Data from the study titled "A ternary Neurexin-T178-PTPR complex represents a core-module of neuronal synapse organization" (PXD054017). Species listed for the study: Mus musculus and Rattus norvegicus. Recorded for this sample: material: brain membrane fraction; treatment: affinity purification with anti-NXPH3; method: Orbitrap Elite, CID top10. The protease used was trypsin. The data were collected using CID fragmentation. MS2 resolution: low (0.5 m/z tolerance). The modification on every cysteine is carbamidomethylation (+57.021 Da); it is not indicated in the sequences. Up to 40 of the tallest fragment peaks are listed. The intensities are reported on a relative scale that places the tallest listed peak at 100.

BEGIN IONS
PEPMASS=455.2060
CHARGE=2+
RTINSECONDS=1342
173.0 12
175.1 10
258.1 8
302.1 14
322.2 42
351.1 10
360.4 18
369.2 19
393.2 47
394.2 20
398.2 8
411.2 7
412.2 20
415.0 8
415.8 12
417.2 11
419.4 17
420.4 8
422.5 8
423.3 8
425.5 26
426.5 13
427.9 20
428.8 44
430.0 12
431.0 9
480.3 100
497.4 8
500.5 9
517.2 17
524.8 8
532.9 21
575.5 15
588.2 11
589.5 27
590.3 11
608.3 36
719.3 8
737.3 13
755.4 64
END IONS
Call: GDEQSAFR, almost certain
Mods: none; Error: -1.5 ppm; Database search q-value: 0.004; Neutral mass: 908.397 Da; Order not fixed by the main ion series: G1-D2
Peak assignments:
173.0 b2
175.1 y1
302.1 b3
322.2 y2
369.2 y6++
393.2 y3
412.2 b4-H2O
430.0 b4
480.3 y4
517.2 b5
588.2 b6
608.3 y5
719.3 y6-H2O
737.3 y6